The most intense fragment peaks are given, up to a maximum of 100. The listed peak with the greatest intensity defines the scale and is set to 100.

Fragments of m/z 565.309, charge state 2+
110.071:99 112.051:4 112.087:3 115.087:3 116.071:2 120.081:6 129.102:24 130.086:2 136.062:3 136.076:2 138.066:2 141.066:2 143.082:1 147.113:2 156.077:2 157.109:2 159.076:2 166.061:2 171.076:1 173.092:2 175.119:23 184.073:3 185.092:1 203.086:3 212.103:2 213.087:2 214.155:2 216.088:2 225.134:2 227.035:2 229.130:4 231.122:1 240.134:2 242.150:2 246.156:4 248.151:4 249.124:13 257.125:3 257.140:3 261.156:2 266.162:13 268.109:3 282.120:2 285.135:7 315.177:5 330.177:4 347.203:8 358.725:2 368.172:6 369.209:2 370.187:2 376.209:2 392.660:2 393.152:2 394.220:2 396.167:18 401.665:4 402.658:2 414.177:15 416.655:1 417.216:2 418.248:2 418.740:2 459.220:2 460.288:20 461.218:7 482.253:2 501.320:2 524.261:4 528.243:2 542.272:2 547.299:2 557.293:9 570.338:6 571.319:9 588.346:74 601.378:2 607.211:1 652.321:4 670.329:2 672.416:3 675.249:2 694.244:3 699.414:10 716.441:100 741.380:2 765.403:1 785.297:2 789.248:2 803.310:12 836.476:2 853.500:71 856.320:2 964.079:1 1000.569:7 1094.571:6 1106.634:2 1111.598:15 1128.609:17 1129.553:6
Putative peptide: EFHKQITAR
Confidence in the match: 99%
Molecular formula: C50H80N16O14
Monoisotopic mass: 1128.6040 Da
Source protein: Phosphatidylglycerophosphatase and protein-tyrosine phosphatase 1 (PTPMT1, Q8WUK0)
Precursor neutral mass: 1128.603 Da
Order taken from the database: none
Peak labels: immonium H = 110.07; immonium R-NH3 = 112.09; immonium F = 120.08; y1-H2O = 157.11; int. TA = 173.09; y1 = 175.12; int. QI-CO = 214.16; y2-NH3 = 229.13; int. QI = 242.15; y2 = 246.16; a2 = 249.12; int. FH-CO = 257.14; int. HK = 266.16; int. FH = 285.14; y3-NH3 = 330.18; y3 = 347.20; y6²⁺ = 358.73; int. HKQ = 394.22; b3-H2O = 396.17; b3 = 414.18; y7-H2O²⁺ = 418.25; y7-NH3²⁺ = 418.74; y4 = 460.29; b4-H2O = 524.26; b4 = 542.27; y5-H2O = 570.34; y5-NH3 = 571.32; y5 = 588.35; b5-H2O = 652.32; b5 = 670.33; y6-NH3 = 699.41; y6 = 716.44; b6-H2O = 765.40; y7-NH3 = 836.48; y7 = 853.50; y8 = 1000.57

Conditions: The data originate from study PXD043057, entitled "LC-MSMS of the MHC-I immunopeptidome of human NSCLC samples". The sample is from Homo sapiens. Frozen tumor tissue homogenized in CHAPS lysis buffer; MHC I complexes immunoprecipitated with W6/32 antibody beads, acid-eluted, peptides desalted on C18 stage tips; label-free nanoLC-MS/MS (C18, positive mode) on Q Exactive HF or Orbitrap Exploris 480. Experimental condition: material: lung tumor tissue; clinical group: non-small cell lung carcinoma; extract: MHC class I immunoprecipitation (W6/32), eluted peptides. Digestion protocol: none (no protease).